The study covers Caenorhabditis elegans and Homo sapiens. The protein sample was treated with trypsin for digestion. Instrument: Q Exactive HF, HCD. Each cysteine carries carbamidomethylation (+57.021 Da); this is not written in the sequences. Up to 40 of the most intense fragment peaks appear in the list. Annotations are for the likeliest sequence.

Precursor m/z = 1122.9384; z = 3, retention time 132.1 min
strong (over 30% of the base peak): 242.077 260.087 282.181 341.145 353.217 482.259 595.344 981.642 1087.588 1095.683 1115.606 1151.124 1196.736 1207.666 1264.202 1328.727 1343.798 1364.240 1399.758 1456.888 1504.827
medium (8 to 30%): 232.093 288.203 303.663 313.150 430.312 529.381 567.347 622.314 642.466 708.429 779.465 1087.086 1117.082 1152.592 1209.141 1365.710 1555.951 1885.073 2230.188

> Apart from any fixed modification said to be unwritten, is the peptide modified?
Yes, modified as follows: methylation on K31.

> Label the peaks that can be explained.
y_2 (288.203) | y_3 (430.312) | y_4 (529.381) | y_5 (642.466) | y_8 (981.642) | y_9 (1095.683) | y_10 (1196.736) | y_11 (1343.798) | y_12 (1456.888) | y_13 (1555.951) | y_17 (1885.073) | y_20^2+ (1087.086) | y_21 (2230.188) | y_21^2+ (1115.606) | y_22^2+ (1151.124) | y_23^2+ (1207.666) | y_24^2+ (1264.202) | y_25^2+ (1328.727) | y_26^2+ (1364.240) | y_27^2+ (1399.758) | y_29^2+ (1504.827) | b_3 (260.087) | b_3-H2O (242.077) | b_4-H2O (341.145) | b_7-H2O (622.314) | a_3 (232.093) | internal-PLA (282.181) | internal-TNP (313.150) | internal-PLAA (353.217) | internal-PLAAE (482.259) | internal-PLAAEI (595.344) | y_20^2+ M+1 (1087.588)

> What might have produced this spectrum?
DGSVPLAAEILAGGCAGGSQVIFTNPLEIVK[+14.0157]IR (confidence 90%)

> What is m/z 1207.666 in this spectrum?
At m/z 1207.666: y_23^2+, corresponding to the last 23 residues (LAGGCAGGSQVIFTNPLEIVKIR), charge 2+.

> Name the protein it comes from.
Electrogenic aspartate/glutamate antiporter SLC25A13, mitochondrial (SLC25A13, Q9UJS0, Homo sapiens), residues 423 to 455.